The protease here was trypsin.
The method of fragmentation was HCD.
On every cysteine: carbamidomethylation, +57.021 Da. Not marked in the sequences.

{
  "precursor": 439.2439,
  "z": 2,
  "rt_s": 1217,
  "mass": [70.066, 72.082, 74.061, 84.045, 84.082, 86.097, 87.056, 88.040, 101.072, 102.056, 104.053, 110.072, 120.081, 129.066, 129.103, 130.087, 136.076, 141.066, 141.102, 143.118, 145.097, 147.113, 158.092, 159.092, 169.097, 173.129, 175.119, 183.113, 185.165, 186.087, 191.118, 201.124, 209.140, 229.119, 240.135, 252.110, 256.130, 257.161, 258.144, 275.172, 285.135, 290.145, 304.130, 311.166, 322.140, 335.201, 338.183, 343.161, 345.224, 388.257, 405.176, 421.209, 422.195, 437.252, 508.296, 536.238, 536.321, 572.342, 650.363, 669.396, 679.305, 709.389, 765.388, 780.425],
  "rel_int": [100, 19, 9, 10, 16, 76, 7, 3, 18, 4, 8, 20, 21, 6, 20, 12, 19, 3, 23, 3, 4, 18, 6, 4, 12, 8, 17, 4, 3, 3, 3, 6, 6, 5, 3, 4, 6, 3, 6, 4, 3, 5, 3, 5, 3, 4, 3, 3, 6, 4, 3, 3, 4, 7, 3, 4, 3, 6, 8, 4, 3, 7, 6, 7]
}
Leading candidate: PASSFLQK
Match confidence: 99%
Lower-ranked matches: none found
Modified residues: none; Molecular formula: C40H64N10O12; Calculated mass: 876.4705 Da; Mass error: +3.1 ppm; Bonds covered: 7 of 7; Measured neutral mass: 876.473 Da; Residues whose order the peaks leave open: none
Matched peaks:
70.066 P immonium
86.097 L/I immonium
141.102 a2
120.081 F immonium
129.103 y1-H2O
147.113 y1
101.072 Q immonium
84.082 K-NH3 immonium
130.087 y1-NH3
169.097 b2
84.045 Q-NH3 immonium
709.389 y6
780.425 y7
256.130 b3
258.144 y2-NH3
275.172 y2
388.257 y3
322.140 int. SSF
257.161 y2-H2O
304.130 int. SSF-H2O
343.161 b4